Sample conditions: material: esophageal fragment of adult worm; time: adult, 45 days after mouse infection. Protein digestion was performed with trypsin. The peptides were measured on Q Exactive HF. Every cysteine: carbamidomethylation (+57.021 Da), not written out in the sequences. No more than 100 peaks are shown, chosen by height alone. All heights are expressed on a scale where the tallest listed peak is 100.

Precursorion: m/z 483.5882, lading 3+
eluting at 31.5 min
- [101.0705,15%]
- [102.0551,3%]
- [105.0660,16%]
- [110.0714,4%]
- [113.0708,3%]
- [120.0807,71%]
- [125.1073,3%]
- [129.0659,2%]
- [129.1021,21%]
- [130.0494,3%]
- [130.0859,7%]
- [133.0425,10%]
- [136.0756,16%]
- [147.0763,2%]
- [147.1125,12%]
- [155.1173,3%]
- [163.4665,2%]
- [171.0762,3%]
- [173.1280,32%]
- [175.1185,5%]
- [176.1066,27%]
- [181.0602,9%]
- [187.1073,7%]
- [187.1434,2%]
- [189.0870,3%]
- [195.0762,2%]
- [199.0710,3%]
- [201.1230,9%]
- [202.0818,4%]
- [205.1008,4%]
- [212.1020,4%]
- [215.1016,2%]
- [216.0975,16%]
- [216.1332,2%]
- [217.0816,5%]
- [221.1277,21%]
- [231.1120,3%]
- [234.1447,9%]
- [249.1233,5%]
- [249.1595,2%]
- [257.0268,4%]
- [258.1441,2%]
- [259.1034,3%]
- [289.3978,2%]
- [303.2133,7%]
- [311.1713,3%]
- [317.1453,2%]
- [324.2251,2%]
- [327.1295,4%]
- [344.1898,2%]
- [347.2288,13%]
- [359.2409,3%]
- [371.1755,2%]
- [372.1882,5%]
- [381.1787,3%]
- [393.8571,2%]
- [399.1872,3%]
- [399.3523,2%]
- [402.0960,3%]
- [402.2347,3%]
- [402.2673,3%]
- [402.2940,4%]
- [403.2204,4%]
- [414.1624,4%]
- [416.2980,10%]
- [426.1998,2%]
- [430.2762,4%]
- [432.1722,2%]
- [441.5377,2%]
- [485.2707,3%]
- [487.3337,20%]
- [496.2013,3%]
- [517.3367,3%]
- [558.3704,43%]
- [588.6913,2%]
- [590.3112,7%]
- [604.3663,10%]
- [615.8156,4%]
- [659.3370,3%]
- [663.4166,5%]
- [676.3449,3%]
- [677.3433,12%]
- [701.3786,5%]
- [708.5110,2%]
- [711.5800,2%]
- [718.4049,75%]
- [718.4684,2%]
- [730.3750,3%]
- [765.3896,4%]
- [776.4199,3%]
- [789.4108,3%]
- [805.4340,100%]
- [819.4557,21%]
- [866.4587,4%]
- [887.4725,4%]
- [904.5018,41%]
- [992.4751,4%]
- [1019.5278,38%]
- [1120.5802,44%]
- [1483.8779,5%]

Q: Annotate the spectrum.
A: imm Q (101.07), y1-H2O (129.10), y1-NH3 (130.09), imm C(cam) (133.04), y1 (147.11), a2 (173.13), internal-VS (187.11), internal-TD-CO (189.09), internal-TD-H2O (199.07), b2 (201.12), internal-DV (215.10), internal-SQ (216.10), internal-TD (217.08), y2 (303.21), b3-H2O (311.17), internal-SQT (317.15), y7^2+ (403.22), y3 (416.30), internal-SQTD (432.17), y4 (487.33), y5 (558.37), y11-H2O^2+ (615.82), y12-H2O^2+ (659.34), y6-NH3 (701.38), y6 (718.40), y7 (805.43), y8-NH3 (887.47), y8 (904.50), y9 (1019.53), y10 (1120.58)

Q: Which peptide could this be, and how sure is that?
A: LSQTDVSCAALRK
Probability correct: 0.99
Probably co-isolated: FTNSGIISK, 2+, precursor 483.77. Ions: y2 (234.14), b2 (249.12), y3 (347.23), y5 (517.34), y6 (604.37), y8 (819.46)